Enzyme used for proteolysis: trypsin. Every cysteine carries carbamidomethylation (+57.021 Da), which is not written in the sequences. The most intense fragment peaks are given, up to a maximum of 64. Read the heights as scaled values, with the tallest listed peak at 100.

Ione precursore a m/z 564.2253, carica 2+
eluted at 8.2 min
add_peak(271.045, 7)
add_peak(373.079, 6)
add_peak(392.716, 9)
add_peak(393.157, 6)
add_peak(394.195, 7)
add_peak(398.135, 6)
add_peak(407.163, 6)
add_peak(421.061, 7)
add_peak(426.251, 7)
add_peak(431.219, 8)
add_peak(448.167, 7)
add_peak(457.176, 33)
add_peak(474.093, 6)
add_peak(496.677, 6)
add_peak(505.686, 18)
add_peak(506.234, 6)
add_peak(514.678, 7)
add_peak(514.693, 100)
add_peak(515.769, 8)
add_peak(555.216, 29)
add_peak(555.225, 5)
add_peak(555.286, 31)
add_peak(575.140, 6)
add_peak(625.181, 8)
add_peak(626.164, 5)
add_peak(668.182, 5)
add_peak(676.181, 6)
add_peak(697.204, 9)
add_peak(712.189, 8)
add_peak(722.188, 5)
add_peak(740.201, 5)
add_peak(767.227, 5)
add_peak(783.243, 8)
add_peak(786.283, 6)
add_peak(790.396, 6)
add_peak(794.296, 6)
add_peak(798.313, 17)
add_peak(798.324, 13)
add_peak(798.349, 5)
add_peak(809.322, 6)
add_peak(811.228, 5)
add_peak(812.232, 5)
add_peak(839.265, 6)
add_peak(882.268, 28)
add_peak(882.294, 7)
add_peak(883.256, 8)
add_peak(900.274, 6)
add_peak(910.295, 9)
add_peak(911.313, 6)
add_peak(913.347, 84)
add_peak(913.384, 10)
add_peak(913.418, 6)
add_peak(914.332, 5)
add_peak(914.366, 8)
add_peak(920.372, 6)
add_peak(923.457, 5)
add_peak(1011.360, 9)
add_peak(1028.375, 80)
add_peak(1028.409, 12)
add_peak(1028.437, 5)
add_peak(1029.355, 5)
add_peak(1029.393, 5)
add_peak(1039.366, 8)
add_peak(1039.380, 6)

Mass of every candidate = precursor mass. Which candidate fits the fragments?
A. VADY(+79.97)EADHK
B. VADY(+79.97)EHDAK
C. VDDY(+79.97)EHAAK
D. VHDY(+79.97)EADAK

Best fit: C
Number of matched b and y ions: 2 for A, 4 for B, 9 for C and 4 for D.

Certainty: 0.99
Assigned peaks:
373.079  int. Y(+79.97)E
426.251  y4
448.167  y7-18(2+)
457.176  y7(2+)
474.093  int. DDY(+79.97)
505.686  y8-18(2+)
514.693  y8(2+)
555.216  precursor-18(2+)
555.286  y5
798.313  y6
839.265  b6
910.295  b7
913.347  y7
1011.360  y8-17
1028.375  y8